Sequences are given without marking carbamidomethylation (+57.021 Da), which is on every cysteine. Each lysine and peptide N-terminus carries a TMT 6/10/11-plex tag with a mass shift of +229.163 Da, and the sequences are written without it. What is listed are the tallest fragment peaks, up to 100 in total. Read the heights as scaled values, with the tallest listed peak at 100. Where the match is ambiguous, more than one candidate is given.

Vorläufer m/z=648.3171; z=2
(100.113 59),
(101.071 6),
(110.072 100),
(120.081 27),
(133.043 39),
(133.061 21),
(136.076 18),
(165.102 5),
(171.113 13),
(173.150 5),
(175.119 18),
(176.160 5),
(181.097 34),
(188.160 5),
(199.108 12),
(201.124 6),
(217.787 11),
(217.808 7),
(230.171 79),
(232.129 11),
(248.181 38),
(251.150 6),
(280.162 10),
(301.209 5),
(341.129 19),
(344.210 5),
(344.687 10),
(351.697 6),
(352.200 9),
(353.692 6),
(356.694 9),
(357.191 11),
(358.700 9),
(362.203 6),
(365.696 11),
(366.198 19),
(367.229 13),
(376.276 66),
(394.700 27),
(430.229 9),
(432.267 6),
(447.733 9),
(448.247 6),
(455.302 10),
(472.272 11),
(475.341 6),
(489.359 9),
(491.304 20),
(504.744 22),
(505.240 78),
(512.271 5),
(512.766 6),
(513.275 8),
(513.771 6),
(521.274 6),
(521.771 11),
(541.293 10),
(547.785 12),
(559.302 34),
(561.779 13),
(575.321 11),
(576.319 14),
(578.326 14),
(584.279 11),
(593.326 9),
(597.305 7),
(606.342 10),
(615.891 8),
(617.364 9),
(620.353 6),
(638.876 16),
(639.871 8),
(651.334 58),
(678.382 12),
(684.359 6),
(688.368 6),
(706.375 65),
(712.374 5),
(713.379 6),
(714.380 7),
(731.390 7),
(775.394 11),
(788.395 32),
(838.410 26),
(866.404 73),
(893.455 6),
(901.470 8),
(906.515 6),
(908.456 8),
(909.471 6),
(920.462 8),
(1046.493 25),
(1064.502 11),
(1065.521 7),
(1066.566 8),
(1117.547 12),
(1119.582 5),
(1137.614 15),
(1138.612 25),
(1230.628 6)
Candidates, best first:
- NQSFCPTVN | confident
Monoisotopic mass: 1294.6179 Da
Error: +1.4 ppm
Observed mass: 1294.620 Da
Peptide ends: one end was not made by the enzyme
Order not shown by the fragments: P6-T7
Marked peaks: {"y1": 133.061, "y2": 232.129, "y4": 430.229, "b1": 344.210, "b2": 472.272, "b3": 559.302, "b4": 706.375, "b5": 866.404, "b7": 1064.502, "b3-H2O": 541.293, "b4-H2O": 688.368, "b7-H2O": 1046.493, "a5": 838.410, "immonium Q": 101.071, "immonium F": 120.081, "immonium C(cam)": 133.043, "cleaved tag": 230.171}

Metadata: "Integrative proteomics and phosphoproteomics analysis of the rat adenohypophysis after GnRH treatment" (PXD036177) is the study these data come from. Sample: Rattus norvegicus. Adenohypophysis lysed in 8 M urea, reduced, alkylated, trypsin digested, TMT labelled, high-pH reverse-phase fractionated, IMAC phosphopeptide enrichment; EASY-nLC 1200 nanoLC coupled to Q Exactive HF-X, DDA, MaxQuant. Conditions of this sample: material: adenohypophysis; multiplexed conditions: negative control and GnRH (gonadorelin) treated. Proteins were digested with trypsin. Fragmentation method: HCD.